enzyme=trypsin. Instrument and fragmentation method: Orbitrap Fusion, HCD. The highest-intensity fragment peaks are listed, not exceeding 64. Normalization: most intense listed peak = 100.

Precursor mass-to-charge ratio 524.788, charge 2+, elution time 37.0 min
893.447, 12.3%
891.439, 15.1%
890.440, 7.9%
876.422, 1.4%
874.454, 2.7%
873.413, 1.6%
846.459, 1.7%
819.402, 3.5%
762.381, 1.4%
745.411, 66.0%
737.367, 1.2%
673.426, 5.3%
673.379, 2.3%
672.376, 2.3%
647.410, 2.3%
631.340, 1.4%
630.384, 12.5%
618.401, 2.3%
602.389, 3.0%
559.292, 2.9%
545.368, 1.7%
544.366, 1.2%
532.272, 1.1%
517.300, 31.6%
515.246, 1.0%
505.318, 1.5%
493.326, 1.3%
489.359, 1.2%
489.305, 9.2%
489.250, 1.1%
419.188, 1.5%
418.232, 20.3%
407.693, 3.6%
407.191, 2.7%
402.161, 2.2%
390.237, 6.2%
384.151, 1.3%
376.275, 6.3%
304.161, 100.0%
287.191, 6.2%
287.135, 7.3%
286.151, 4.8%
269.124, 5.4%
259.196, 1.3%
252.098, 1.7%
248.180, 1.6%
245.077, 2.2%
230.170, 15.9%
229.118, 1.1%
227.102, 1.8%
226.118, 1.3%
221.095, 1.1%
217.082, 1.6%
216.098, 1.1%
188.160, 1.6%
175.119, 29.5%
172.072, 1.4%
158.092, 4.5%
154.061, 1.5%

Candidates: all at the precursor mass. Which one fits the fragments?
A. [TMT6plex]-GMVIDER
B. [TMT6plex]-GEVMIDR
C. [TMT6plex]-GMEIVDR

Pick A, [TMT6plex]-GMVIDER.

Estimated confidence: 99%
What each peak is: 175.119 [y1+], 304.161 [y2+], 419.188 [y3+], 532.272 [y4+], 631.340 [y5+], 762.381 [y6+], 287.191 [b1+], 418.232 [b2+], 517.300 [b3+], 630.384 [b4+], 745.411 [b5+], 874.454 [b6+], 158.092 [y1-NH3+], 286.151 [y2-H2O+], 287.135 [y2-NH3+], 402.161 [y3-NH3+], 515.246 [y4-NH3+], 259.196 [a1+], 390.237 [a2+], 489.305 [a3+], 602.389 [a4+], 846.459 [a6+], 217.082 [int DE-CO], 229.118 [int ID], 245.077 [int DE], 230.170 [whole tag]